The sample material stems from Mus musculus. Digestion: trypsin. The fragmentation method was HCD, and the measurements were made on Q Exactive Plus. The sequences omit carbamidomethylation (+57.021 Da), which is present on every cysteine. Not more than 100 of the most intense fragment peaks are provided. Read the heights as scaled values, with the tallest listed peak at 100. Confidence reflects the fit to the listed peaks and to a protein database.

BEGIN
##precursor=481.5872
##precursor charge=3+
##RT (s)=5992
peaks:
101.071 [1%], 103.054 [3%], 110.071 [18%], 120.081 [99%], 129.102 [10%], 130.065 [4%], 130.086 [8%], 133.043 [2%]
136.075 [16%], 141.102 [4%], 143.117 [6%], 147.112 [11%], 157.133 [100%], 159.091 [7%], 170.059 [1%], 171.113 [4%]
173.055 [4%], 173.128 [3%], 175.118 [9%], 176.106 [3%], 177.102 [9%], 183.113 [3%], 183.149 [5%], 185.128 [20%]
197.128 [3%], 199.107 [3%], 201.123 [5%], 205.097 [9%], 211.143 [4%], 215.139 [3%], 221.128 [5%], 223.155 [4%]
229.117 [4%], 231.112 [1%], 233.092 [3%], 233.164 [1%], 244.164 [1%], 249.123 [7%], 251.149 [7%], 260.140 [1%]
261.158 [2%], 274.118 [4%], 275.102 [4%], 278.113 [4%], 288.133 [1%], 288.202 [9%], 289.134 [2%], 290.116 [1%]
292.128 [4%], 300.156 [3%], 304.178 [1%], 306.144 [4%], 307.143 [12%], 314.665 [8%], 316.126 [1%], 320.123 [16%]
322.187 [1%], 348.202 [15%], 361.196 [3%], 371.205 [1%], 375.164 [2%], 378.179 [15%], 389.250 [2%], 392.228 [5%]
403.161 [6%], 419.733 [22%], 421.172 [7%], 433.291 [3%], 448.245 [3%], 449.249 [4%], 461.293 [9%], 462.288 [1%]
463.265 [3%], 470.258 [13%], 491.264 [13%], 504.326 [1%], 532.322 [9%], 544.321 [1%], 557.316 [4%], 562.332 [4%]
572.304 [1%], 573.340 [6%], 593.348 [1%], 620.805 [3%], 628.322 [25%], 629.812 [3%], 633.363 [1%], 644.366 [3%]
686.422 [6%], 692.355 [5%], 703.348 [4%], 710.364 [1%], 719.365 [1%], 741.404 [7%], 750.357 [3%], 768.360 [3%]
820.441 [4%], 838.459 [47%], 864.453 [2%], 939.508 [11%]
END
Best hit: ALN[+0.9840]GFTPLHIACK (99%)
PTMs: deamidation on N3
Chemical formula: C65H103N17O18S
Calculated monoisotopic mass: 1441.7388 Da
Explained intensity: 76%
Cleavages seen: 10 of 12
Observed mass: 1441.740 Da
Residues the ladder does not order: A1-L2, G4-F5
What each peak is: 110.071 [H immonium] | 120.081 [F immonium] | 129.102 [y1-H2O] | 130.086 [y1-NH3] | 133.043 [C(cam) immonium] | 147.112 [y1] | 157.133 [a2] | 171.113 [int TP-CO] | 173.055 [int N[+0.9840]G] | 177.102 [int GF-CO] | 183.149 [int PL-CO] | 185.128 [b2] | 199.107 [int TP] | 201.123 [int LN[+0.9840]-CO] | 205.097 [int GF] | 211.143 [int PL] | 221.128 [int FT-CO] | 223.155 [int LH-CO] | 229.117 [int LN[+0.9840]] | 231.112 [int FT-H2O] | 249.123 [int FT] | 251.149 [int LH] | 288.133 [int GFT-H2O] | 289.134 [y2-H2O] | 290.116 [y2-NH3] | 300.156 [b3] | 306.144 [int GFT] | 307.143 [y2] | 314.665 [y5++] | 320.123 [int N[+0.9840]GF] | 322.187 [int HIA] | 348.202 [int PLH] | 371.205 [y6++] | 378.179 [y3] | 419.733 [y7++] | 421.172 [int N[+0.9840]GFT] | 449.249 [int TPLH] | 470.258 [y8++] | 491.264 [y4] | 532.322 [int PLHIA] | 572.304 [y10++] | 620.805 [y11-H2O++] | 628.322 [y5] | 629.812 [y11++] | 692.355 [int PLHIAC] | 741.404 [y6] | 838.459 [y7] | 939.508 [y8]